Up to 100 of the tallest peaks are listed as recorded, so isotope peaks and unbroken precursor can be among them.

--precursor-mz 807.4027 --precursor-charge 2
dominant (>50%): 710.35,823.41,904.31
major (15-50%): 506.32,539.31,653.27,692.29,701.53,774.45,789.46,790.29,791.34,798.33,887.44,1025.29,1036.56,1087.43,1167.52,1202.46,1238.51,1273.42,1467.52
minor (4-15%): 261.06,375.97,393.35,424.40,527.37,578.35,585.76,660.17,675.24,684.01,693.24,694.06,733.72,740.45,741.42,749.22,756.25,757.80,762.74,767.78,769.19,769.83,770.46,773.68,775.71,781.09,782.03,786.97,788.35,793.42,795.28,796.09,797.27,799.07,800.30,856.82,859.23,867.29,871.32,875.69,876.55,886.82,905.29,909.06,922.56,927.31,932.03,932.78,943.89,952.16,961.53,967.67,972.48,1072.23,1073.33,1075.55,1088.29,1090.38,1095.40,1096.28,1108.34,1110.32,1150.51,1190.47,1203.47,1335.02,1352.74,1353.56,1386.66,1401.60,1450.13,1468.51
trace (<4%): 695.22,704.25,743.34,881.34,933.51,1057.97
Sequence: VLYAMNVLGNDYNK (0.99)
Modified residues: none
Monoisotopic mass: 1612.7919 Da
Precursor mass error: -0.7 ppm
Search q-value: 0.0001
Observed mass: 1612.791 Da
Assignments: y2 (261.06), y3 (424.40), y4 (539.31), y5 (653.27), y6 (710.35), y7 (823.41), y8 (922.56), y9 (1036.56), y10 (1167.52), y11 (1238.51), y12 (1401.60), y12^2 (701.53), y13^2 (757.80), b5 (578.35), b6 (692.29), b7 (791.34), b8 (904.31), b9 (961.53), b10 (1075.55), b11 (1190.47), b12 (1353.56), b13 (1467.52), y10-NH3 (1150.51), b6-NH3 (675.24), b7-NH3 (774.45), b8-NH3 (887.44), a9 (933.51), p-H2O^2 (798.33), b8 M+1 (905.29), b13 M+1 (1468.51)

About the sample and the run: The study covers Bathymodiolus thermophilus and Bathymodiolus azoricus. The sample: material: gill tissue. The peptides result from digestion with trypsin. Expect fragment mass errors of up to 0.5 m/z.